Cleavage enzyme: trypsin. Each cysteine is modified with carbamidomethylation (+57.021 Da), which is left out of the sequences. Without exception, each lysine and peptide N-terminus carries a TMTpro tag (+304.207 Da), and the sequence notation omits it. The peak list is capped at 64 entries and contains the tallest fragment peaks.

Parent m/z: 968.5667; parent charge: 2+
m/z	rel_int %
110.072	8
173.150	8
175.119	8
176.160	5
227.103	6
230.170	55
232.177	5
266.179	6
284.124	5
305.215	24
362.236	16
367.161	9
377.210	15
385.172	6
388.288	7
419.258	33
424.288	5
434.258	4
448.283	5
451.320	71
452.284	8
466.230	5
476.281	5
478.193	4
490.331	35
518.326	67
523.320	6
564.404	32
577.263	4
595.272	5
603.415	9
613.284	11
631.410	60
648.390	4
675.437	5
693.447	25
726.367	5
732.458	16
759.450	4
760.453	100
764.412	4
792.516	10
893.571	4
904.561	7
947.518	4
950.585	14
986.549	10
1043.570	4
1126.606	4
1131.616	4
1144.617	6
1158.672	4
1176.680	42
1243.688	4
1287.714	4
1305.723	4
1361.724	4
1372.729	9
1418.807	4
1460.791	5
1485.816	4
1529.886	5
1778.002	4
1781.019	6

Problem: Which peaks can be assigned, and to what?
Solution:
451.320,y(1)
564.404,y(2)
693.447,y(3)
792.516,y(4)
893.571,y(5)
950.585,y(6)
1176.680,y(8)
1305.723,y(9)
1418.807,y(10)
362.236,b(1)
419.258,b(2)
518.326,b(3)
631.410,b(4)
760.453,b(5)
986.549,b(7)
1043.570,b(8)
1144.617,b(9)
1243.688,b(10)
1372.729,b(11)
1485.816,b(12)
675.437,y(3)-H2O
1158.672,y(8)-H2O
1287.714,y(9)-H2O
1126.606,b(9)-H2O
490.331,a(3)
603.415,a(4)
732.458,a(5)
227.103,int. EP
284.124,int. PEG
385.172,int. PEGT
613.284,int. PEGTVE
305.215,tag ion

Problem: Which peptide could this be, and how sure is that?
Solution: GGVLEPEGTVEIK 0.99

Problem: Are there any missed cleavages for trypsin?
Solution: Zero missed sites.

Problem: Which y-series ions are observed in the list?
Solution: y1, y2, y3, y4, y5, y6, y8, y9 and y10.